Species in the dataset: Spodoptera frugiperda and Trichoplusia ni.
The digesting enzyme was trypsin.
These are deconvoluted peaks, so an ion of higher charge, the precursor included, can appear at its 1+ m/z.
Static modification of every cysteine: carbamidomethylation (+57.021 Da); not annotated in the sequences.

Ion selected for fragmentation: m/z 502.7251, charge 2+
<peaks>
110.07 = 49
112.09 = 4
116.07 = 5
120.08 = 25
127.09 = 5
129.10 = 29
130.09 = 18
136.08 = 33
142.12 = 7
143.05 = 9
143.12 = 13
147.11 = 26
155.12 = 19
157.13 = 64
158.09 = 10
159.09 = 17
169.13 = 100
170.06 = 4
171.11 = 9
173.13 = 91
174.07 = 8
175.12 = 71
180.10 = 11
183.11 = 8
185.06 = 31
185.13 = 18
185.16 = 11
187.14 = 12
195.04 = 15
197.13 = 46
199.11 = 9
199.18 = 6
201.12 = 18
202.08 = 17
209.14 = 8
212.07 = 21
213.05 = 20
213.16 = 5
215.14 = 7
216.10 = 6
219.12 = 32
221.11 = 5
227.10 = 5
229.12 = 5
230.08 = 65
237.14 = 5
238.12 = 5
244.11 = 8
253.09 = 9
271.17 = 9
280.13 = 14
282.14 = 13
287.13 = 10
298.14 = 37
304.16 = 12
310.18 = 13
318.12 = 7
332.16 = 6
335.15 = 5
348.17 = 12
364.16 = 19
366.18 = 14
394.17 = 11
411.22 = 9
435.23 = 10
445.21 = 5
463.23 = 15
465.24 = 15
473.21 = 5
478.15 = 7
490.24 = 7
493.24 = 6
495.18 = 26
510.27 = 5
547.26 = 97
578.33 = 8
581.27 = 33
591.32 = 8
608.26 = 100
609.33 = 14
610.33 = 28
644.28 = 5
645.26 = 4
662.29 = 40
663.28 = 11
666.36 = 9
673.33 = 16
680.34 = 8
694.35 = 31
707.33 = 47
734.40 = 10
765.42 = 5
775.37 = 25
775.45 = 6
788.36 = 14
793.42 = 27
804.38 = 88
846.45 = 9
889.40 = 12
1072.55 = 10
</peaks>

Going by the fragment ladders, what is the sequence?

The precursor m/z of 502.7251 at charge 2+ translates to a neutral mass of 1003.436 Da.

Beginning at water plus a proton (19.018), read the y ions from the C-terminus:
y1 175.12: +156.10 = R
y2 304.16: +129.04 = E
y3 490.24: +186.08 = W
y4 547.26: +57.02 = G
y5 662.29: +115.03 = D
y6 775.37: +113.08 = L/I
The gap from the last y ion to the whole peptide (MH+) is 229.07, which corresponds to a gap (could be D + N, in either order)

The steps fix <gap 229.07>LDGWER, where a mass stands for residues that they leave open. Each L may be isoleucine.

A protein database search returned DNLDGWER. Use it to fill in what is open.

229.07 = DN (calculated 229.070)
The whole peptide comes to 1003.436 Da, against 1003.436 measured.

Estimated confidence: very high, 99%
What each peak is: 112.09 [imm(R-NH3)], 158.09 [y1-NH3+], 159.09 [imm(W)], 175.12 [y1+], 202.08 [a2+], 212.07 [b2-H2O+], 213.05 [b2-NH3+], 230.08 [b2+], 287.13 [y2-NH3+], 304.16 [y2+], 445.21 [y7++], 473.21 [y3-NH3+], 490.24 [y3+], 547.26 [y4+], 644.28 [y5-H2O+], 645.26 [y5-NH3+], 662.29 [y5+], 775.37 [y6+]